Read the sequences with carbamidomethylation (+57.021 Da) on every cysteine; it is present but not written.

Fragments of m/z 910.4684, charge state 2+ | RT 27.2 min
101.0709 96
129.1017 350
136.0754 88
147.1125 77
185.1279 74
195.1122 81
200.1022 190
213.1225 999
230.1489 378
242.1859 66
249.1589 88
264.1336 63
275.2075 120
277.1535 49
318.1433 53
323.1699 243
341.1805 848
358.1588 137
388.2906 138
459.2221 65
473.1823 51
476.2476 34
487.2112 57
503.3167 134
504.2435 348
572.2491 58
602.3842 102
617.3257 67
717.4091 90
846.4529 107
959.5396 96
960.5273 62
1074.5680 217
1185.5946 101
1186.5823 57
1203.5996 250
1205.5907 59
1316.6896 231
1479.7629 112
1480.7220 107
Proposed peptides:
1. [Formyl]-LAQYLEDLEDVDLKK (80%)
2. none of these (20%)
Precursor neutral mass: 1818.922 Da
Fragment ions: y1 at 147.1125; y2 at 275.2075; y3 at 388.2906; y4 at 503.3167; y5 at 602.3842; y6 at 717.4091; y7 at 846.4529; y8 at 959.5396; y9 at 1074.5680; y10 at 1203.5996; y11 at 1316.6896; y12 at 1479.7629; b2 at 213.1225; b3 at 341.1805; b4 at 504.2435; b5 at 617.3257; y1-H2O at 129.1017; y10-H2O at 1185.5946; y10-NH3 at 1186.5823; b2-H2O at 195.1122; b3-H2O at 323.1699; a2 at 185.1279; a4 at 476.2476; int. AQ at 200.1022; int. LK at 242.1859; int. YL-CO at 249.1589; int. YL at 277.1535; int. LED at 358.1588; int. DLED at 473.1823; immonium Q at 101.0709; immonium Y at 136.0754

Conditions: Taxonomy: Mus musculus. The proteins had been digested by trypsin. Spectra were recorded on Q Exactive HF using HCD fragmentation.